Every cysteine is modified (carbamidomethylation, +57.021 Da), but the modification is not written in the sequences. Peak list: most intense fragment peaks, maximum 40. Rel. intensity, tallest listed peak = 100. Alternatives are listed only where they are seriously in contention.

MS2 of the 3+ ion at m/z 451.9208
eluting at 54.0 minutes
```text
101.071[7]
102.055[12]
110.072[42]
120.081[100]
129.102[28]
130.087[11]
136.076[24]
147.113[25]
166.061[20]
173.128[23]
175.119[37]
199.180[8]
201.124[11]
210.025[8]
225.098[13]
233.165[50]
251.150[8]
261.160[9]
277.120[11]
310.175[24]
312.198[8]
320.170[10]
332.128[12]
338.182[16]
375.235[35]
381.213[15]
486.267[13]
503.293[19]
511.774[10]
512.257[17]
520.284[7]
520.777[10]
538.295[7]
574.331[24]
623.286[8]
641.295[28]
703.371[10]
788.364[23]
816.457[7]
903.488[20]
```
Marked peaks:
m/z 175.12: y1 +R
m/z 375.24: y3 +SL
m/z 503.29: y4 +Q
m/z 574.33: y5 +A
m/z 703.37: y6 +E
m/z 816.46: y7 +L
m/z 903.49: y8 +S
m/z 520.78: y9^2+ +H
m/z 201.12: b2 +LS
m/z 538.30: b5 +IHS
m/z 486.27: y4-NH3
m/z 511.77: y9-H2O^2+
m/z 520.28: b5-H2O
m/z 173.13: a2
m/z 320.17: int. SIH-H2O
m/z 338.18: int. SIH
m/z 101.07: immonium Q
m/z 102.06: immonium E
m/z 110.07: immonium H
Leading candidate: LSIHSLEAQSLR
Assignment confidence: near certain, 99%
Modifications: none
Monoisotopic mass: 1352.7412 Da
Error: -0.5 ppm
Intensity explained: 41%
Backbone bonds with an ion: 9 of 11
Protein match: NADPH oxidase organizer 1 (NOXO1, Q8NFA2)
Organism: Homo sapiens
Order not shown by the fragments: L1-S2, S10-L11

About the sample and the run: Sampled organism(s): Homo sapiens. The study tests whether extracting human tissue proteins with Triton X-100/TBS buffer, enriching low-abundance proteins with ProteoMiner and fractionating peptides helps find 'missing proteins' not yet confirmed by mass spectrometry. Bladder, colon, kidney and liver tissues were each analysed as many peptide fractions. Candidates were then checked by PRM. Experimental condition: material: colon tissue; method: LC-MS/MS, Q Exactive HF. For digestion, trypsin was used. Fragmentation | HCD.